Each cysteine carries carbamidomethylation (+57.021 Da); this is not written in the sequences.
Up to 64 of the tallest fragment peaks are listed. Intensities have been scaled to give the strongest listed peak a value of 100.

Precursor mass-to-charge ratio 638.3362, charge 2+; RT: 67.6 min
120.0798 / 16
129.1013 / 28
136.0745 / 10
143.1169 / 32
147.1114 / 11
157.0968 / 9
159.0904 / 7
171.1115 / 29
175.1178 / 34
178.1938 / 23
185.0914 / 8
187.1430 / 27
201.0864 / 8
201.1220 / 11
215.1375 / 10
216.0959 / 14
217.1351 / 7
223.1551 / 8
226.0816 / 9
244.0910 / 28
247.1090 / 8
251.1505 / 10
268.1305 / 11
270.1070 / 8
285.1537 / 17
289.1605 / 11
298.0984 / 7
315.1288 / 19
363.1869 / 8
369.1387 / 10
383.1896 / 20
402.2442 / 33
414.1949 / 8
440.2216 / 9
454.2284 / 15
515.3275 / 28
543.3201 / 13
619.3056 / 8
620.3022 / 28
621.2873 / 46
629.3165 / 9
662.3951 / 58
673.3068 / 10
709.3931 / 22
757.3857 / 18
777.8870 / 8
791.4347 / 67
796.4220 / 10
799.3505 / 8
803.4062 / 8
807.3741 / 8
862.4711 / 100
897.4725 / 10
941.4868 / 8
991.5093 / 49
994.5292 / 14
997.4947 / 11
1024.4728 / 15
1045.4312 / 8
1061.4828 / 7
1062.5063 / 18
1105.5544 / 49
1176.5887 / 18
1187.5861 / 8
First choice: VANEAEFILNR (confidence 0.99)
Modified residues: none; Molecular formula: C56H90N16O18; Calculated monoisotopic mass: 1274.6619 Da; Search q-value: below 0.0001; Species: Homo sapiens; Observed mass: 1274.658 Da; Stretches of unproven order: none
Marked peaks: imm(F) (120.0798), a2 (143.1169), b2 (171.1115), y1 (175.1178), internal-EA (201.0864), internal-NE-CO (216.0959), internal-NE-H2O (226.0816), internal-NE (244.0910), b3-NH3 (268.1305), b3 (285.1537), y2 (289.1605), internal-ANE (315.1288), y3 (402.2442), b4 (414.1949), y4 (515.3275), y5 (662.3951), y6 (791.4347), y7 (862.4711), y8 (991.5093), y9 (1105.5544), y10 (1176.5887)

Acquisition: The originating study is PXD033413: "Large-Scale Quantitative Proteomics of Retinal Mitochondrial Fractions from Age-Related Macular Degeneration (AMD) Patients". The material is from Homo sapiens. Recorded for this sample: material: retinal pigment epithelium, organelle-enriched fraction; clinical group: early AMD (Minnesota Grading System stage 2). Protease used: trypsin. Instrument = Orbitrap Fusion Lumos.